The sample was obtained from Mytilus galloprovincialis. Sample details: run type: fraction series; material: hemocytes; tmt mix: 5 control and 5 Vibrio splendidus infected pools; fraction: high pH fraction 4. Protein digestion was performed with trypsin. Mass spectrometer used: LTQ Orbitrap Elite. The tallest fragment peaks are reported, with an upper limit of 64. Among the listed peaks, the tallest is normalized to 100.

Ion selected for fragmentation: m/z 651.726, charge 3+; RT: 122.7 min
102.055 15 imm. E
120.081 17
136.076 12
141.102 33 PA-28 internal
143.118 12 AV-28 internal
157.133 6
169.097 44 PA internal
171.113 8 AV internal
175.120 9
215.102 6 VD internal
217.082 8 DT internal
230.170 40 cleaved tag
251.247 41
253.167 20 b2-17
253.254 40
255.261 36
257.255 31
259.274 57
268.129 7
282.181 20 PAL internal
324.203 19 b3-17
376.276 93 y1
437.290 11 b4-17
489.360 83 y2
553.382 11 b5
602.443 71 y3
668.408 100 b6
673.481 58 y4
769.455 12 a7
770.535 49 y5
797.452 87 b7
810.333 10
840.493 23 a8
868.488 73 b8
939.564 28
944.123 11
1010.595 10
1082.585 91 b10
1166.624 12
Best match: LRALVDEAVDTPALIK(tmt) (99%)
Modified residues: a TMT 6/10/11-plex tag on K16; Bonds covered: 10 of 15; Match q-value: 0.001